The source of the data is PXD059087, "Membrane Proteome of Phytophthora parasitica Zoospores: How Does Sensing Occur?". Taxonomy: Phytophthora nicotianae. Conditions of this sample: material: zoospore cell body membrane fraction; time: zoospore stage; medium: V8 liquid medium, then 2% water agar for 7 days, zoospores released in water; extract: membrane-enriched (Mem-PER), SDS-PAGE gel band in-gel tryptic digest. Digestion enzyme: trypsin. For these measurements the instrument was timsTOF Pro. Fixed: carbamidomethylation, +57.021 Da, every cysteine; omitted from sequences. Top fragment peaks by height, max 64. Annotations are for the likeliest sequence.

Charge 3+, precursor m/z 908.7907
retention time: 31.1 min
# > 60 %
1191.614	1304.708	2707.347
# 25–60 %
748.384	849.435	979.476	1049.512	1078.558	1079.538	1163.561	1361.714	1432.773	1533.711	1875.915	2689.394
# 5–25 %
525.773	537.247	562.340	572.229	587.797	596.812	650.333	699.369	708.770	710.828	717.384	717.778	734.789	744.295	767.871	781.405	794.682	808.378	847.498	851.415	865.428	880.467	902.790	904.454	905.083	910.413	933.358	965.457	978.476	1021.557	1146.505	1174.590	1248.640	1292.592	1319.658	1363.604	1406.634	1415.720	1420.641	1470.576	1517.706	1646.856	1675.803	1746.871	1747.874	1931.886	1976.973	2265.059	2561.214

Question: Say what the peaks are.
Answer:
748.384 y7
849.435 y8
978.476 y9
1049.512 y10
1163.561 y11
1292.592 y12
1420.641 y14
710.828 y14++
1533.711 y15
1646.856 y16
880.467 y17++
537.247 b5
650.333 b6
851.415 b8
965.457 b9
1191.614 b11
1304.708 b12
1361.714 b13
1432.773 b14
781.405 b15++
1746.871 b17
1875.915 b18
1976.973 b19
1146.505 y11-NH3
1174.590 b11-NH3
587.797 b11-NH3++
1415.720 b14-NH3
865.428 b17-NH3++
2561.214 b25-NH3
902.790 precursor-H2O+++

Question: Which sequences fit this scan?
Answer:
1. GHLDNISNNLLIGAENAETGETNSIK (very high, 99%)

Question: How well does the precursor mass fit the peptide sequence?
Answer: The m/z calculates to 908.7860, so the error is +5.2 ppm.

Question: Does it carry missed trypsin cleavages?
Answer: No.

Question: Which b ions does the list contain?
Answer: b5, b6, b8, b9, b11, b12, b13, b14, b15, b17, b18 and b19.